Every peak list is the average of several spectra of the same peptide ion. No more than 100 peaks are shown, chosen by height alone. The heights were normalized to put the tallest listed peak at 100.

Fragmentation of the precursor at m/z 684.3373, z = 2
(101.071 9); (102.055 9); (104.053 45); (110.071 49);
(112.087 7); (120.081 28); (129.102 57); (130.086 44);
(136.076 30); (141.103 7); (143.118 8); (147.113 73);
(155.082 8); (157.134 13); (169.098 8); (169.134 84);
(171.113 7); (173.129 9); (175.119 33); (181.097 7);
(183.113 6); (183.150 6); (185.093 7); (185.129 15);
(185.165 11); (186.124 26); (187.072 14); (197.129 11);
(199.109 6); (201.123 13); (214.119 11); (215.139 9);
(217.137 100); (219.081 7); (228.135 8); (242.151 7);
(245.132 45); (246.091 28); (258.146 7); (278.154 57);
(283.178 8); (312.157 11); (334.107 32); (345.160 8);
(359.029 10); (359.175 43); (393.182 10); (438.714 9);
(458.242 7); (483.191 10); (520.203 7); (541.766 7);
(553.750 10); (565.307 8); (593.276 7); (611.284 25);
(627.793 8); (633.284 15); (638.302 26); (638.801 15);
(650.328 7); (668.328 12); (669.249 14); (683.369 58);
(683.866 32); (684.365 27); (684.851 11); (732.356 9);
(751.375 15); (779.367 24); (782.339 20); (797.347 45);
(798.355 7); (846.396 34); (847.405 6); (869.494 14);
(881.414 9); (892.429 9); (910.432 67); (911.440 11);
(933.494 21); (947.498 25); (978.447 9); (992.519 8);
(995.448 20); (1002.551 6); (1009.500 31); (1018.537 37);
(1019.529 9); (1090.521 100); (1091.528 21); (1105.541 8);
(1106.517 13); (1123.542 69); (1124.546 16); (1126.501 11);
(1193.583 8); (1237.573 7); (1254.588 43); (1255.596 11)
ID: IMNVLGEPVDMK with a sodium ion in place of a proton (+21.982 Da) (unlocalised) 99%
Protein's organism: Escherichia coli
Assigned peaks:
- 147.113: y1
- 278.154: y2
- 393.182: y3
- 797.347: y7
- 910.432: y8
- 1009.500: y9
- 1123.542: y10
- 1254.588: y11
- 627.793: y11^2+
- 245.132: b2
- 359.175: b3
- 458.242: b4
- 779.367: b7
- 1090.521: b10
- 129.102: y1-18
- 130.086: y1-17
- 892.429: y8-18
- 1105.541: y10-18
- 1106.517: y10-17
- 217.137: a2
- 751.375: a7
- 143.118: internal LG-28
- 169.134: internal PV-28
- 171.113: internal LG
- 186.124: internal NV-28
- 197.129: internal PV
- 214.119: internal NV
- 246.091: internal MN
- 312.157: internal PVD
- 345.160: internal MNV
- 104.053: imm(M)
- 798.355: y7 iso1
- 911.440: y8 iso1
- 1091.528: b10 iso1
- 1124.546: y10 iso1
- 1255.596: y11 iso1

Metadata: Sampled organism(s): Escherichia coli. Tandem mass spectra were obtained by HCD.